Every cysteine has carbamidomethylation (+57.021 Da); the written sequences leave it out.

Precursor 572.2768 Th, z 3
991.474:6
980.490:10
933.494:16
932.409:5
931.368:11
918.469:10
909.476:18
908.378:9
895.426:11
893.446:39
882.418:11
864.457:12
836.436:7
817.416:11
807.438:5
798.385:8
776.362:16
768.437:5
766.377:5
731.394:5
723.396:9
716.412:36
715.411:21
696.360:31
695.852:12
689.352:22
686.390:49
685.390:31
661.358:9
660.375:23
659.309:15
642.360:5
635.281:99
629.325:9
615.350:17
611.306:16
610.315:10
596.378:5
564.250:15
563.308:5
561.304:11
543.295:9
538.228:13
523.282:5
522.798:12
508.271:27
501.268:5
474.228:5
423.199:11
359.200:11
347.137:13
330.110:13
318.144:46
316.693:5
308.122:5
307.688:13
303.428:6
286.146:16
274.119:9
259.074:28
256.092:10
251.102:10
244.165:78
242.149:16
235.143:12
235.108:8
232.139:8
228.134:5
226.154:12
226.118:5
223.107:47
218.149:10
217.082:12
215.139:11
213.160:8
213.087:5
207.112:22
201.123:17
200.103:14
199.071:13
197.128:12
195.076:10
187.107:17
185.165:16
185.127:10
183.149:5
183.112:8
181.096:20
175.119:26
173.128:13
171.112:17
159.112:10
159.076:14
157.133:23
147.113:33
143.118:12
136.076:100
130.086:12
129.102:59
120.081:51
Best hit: KALM[Oxidation]TVFGSEPDM[Oxidation]TR - firm, 99%
Modifications: oxidation on M4 and oxidation on M13 | Formula: C72H119N19O25S2 | Monoisotopic mass: 1713.8066 Da | Precursor error: +1.2 ppm | Cleavages seen: 8 of 14 | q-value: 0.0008 | Measured neutral mass: 1713.809 Da
Fragment ions: 635.281 -> y5; 120.081 -> F immonium; 318.144 -> y5^2; 175.119 -> y1; 660.375 -> b6; 286.146 -> y5-CH4SO^2; 933.494 -> b9-H2O; 538.228 -> y4; 864.457 -> b8; 561.304 -> b5; 423.199 -> y3; 359.200 -> y3-CH4SO; 543.295 -> b5-H2O; 908.378 -> y8; 183.112 -> b2-NH3; 596.378 -> b6-CH4SO; 642.360 -> b6-H2O; 474.228 -> y4-CH4SO; 807.438 -> b7

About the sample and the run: Protease: trypsin. Fragmentation = HCD.